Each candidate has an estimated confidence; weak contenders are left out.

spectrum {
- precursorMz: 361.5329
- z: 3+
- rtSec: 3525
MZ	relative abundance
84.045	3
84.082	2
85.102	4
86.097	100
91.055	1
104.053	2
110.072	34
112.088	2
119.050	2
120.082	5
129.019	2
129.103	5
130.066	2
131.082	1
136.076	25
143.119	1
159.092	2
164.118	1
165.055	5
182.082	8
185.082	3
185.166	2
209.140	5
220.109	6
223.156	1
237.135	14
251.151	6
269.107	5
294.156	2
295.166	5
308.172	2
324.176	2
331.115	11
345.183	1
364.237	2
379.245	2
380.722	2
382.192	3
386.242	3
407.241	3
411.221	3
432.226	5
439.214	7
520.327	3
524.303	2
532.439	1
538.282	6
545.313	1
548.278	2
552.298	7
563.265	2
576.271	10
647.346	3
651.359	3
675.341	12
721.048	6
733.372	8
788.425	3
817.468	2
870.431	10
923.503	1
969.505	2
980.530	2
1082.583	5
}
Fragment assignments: y_1 +Y = 182.082 | y_2 +L = 295.166 | y_3 +H = 432.226 | y_4 +M = 563.265 | y_6 +GI = 733.372 | y_7 +H = 870.431 | y_8 +V = 969.505 | b_4 = 407.241 | b_5 +I = 520.327 | b_7 +MH = 788.425 | a_2 = 185.166 | a_4 = 379.245 | prec = 1082.583 | int. VH-CO = 209.140 | int. HL-CO = 223.156 | int. VH = 237.135 | int. HL = 251.151 | int. MH = 269.107 | int. VHG = 294.156 | int. HGI = 308.172 | int. IMH = 382.192 | int. HGIM = 439.214 | imm(L/I) = 86.097 | imm(M) = 104.053 | imm(H) = 110.072 | imm(Y) = 136.076
Best hit: IVHGIMHLY (confidence 99%)
Formula: C51H79N13O11S
Calculated monoisotopic mass: 1081.5743 Da
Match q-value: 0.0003
From protein: BRCA1-associated protein (BRAP, Q7Z569)
Protein positions: 137-145
Stretches of unproven order: none

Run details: The sample under study is from Homo sapiens. Sample conditions: extract: MHC class I immunoprecipitated peptides. Take into account that no protease digestion was applied to these peptides. The mass spectrometer was orbitrap.